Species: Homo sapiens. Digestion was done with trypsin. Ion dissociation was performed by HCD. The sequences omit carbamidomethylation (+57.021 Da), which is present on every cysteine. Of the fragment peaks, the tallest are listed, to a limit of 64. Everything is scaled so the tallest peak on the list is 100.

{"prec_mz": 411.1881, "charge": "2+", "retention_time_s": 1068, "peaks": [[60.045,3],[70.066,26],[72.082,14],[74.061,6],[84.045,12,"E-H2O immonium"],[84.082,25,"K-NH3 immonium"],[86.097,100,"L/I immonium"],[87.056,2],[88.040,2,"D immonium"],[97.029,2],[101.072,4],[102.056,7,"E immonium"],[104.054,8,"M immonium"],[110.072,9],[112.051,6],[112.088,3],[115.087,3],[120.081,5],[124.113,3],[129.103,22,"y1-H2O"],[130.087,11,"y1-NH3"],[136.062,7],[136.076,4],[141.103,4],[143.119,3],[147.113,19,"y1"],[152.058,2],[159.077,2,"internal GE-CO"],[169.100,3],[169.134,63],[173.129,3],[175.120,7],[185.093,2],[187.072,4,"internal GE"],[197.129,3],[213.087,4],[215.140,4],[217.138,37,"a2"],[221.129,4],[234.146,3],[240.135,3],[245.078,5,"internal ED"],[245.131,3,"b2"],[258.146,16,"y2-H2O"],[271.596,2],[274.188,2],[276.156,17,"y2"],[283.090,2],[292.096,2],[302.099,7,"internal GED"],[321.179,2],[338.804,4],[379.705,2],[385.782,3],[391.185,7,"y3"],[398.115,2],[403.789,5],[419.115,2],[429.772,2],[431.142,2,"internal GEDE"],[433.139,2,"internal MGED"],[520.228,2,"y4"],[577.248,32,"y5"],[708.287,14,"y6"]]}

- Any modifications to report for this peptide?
  None.

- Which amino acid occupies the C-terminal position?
  Lysine, written K.

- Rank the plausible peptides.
  LMGEDEK - almost certain

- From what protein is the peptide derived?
  Prefoldin subunit 2 (PFDN2, Q9UHV9), residues 126 to 132.